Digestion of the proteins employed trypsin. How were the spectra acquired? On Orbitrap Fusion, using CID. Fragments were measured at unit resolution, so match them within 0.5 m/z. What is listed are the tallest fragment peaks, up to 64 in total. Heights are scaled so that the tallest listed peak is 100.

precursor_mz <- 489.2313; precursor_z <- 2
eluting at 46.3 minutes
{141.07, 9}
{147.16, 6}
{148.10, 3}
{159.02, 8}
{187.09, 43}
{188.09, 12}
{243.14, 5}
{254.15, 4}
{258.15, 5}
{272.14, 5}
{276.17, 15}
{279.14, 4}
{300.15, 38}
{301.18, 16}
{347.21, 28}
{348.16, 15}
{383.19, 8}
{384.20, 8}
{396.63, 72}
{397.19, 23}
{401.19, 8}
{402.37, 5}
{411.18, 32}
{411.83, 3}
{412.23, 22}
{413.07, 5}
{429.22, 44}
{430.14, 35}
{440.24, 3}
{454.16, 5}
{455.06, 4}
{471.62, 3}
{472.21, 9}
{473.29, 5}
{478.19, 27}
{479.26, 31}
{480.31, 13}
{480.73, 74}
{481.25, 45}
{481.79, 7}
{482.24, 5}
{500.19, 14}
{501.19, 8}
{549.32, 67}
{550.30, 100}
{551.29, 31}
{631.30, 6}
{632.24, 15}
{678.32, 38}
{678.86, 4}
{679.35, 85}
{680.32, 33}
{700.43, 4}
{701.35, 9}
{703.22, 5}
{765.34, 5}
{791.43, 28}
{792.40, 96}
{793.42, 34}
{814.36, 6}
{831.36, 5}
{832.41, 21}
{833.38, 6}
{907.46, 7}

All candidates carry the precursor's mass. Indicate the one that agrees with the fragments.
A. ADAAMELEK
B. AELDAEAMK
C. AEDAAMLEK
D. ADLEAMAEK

D

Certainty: 99%
Peak identities:
- y1, 147.16
- y2, 276.17
- y3, 347.21
- y4, 478.19
- y5, 549.32
- y6, 678.32
- y7, 791.43
- b2, 187.09
- b3, 300.15
- b4, 429.22
- b5, 500.19
- b6, 631.30
- b8, 831.36
- y2-H2O, 258.15
- b4-H2O, 411.18
- b8-NH3, 814.36
- a2, 159.02
- a3, 272.14
- a4, 401.19